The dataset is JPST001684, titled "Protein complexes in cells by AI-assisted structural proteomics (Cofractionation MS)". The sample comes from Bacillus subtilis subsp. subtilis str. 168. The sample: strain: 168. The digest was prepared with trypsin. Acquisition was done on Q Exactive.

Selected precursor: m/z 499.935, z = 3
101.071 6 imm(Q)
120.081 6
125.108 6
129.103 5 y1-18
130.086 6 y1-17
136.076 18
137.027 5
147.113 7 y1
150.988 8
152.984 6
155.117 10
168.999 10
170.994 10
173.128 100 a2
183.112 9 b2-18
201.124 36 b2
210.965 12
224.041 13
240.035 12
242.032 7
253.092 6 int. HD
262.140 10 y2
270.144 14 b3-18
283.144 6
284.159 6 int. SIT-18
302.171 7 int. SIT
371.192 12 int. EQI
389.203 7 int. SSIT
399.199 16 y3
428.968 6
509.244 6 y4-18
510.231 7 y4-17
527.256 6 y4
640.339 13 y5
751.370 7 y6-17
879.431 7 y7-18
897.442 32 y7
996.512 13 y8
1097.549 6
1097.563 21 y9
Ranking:
  LSSITVEQIQHDK - 0.99
Chemical formula: C64H108N18O23
Theoretical neutral mass: 1496.7835 Da
Share of listed intensity explained: 72%
Cleavages seen: 9 of 12
Measured neutral mass: 1496.783 Da